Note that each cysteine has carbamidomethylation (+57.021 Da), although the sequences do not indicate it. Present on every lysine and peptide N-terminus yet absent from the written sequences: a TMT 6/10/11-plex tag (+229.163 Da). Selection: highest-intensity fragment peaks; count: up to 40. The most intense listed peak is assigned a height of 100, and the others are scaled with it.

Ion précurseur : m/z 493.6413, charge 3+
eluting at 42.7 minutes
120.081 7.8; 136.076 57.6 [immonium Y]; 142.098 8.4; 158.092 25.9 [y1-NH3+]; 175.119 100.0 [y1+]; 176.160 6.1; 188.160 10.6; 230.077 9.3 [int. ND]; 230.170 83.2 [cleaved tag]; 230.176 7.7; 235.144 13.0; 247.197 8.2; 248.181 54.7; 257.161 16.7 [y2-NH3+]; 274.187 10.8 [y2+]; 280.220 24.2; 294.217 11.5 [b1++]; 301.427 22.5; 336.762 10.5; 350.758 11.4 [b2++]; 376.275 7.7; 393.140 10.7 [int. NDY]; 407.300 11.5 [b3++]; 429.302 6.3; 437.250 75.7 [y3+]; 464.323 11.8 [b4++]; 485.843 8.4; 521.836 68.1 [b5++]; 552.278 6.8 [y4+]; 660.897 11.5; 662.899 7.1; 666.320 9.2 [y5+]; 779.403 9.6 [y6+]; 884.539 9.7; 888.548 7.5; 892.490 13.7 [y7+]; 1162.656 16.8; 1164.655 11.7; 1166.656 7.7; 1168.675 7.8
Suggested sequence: KLINDYVR (prob. 99%)
Theoretical neutral mass: 1477.9022 Da
Precursor error: -0.1 ppm
Backbone bonds with an ion: 7 of 7
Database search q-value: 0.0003
Stretches of unproven order: none

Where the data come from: Sample source (organism): Mus musculus. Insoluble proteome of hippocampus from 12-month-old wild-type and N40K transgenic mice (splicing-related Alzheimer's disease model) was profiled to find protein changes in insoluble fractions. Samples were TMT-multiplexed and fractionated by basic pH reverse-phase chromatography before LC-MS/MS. Recorded for this sample: run type: fraction series; material: hippocampus; time: 12 months of age; extract: RIPA-insoluble fraction (8 M urea, 2% SDS); tmt mix: wild type and N40K transgenic; fraction: 29. The digesting enzyme was trypsin. The spectra come from Q Exactive HF, and fragmentation was by HCD.